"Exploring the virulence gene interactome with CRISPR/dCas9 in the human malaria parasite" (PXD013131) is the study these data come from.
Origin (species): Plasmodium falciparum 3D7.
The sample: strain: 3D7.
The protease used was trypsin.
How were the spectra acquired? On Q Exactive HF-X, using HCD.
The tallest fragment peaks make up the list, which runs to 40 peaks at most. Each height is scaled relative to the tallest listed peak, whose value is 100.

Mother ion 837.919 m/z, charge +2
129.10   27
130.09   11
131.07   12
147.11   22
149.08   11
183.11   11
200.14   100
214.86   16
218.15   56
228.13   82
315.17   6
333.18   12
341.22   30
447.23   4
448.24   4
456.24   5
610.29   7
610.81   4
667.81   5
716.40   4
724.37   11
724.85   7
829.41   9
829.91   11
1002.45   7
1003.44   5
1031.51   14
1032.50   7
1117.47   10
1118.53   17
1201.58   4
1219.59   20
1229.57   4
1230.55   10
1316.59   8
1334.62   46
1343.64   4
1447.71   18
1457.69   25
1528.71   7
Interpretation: NLIDTSGEERNIDAK, high, 99%
Modified residues: none
Calculated monoisotopic mass: 1673.8220 Da
Bonds covered: 10 of 14
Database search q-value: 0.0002
Source protein: Clustered-asparagine-rich protein (P13824)
Residues: 88-102
Neutral mass: 1673.823 Da
Peaks accounted for:
200.14: a2
228.13: b2
218.15: y2
1334.62: y12
341.22: b3
129.10: y1-H2O
1457.69: b13
147.11: y1
1219.59: y11
1447.71: y13
1118.53: y10
1031.51: y9
333.18: y3
829.91: prec-NH3 2+ iso1
130.09: y1-NH3
829.41: prec-NH3 2+
1316.59: y12-H2O
1528.71: b14
610.29: y11 2+
315.17: y3-H2O
667.81: y12 2+
456.24: b4
1229.57: b11
1201.58: y11-H2O
716.40: y6